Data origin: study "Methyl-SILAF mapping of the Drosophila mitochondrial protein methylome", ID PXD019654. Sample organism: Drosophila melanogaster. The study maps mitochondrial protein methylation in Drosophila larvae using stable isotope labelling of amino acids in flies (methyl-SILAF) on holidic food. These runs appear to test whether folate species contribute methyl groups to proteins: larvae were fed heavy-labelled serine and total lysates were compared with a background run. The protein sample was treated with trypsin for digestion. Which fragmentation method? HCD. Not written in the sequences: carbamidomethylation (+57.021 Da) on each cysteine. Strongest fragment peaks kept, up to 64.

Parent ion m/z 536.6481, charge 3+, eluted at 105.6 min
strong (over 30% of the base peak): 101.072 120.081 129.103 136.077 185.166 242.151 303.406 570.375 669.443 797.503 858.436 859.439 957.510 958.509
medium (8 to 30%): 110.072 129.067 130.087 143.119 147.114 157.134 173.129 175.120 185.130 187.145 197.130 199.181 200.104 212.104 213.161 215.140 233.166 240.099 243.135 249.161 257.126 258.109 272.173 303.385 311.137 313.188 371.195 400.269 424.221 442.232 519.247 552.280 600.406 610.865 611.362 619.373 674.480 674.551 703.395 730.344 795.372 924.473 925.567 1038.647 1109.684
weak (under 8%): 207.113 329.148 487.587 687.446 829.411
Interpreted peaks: 570.38: y_5; 797.50: y_7; 242.15: b_3; 101.07: a_2; 669.44: y_6; 272.17: y_2; 400.27: y_3; 311.14: internal EQA-H2O; 925.57: y_8; 175.12: y_1; 129.07: b_2; 1038.65: y_9; 371.20: b_4; 619.37: y_11++; 442.23: internal ALEQ; 611.36: y_11-NH3++ isotope; 1109.68: y_10; 313.19: internal QAI; 552.28: b_6-H2O; 610.87: y_11-NH3++; 329.15: internal EQA
Proposed peptide: GALEQAIQQVGIKPR (prob. 99%)
Formula: C70H122N22O21; Calculated mass: 1606.9155 Da; Precursor error: +4.3 ppm; Share of listed intensity explained: 32%; Backbone bonds with an ion: 12 of 14; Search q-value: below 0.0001; Precursor neutral mass: 1606.922 Da; Order not shown by the fragments: G1-A2, G11-I12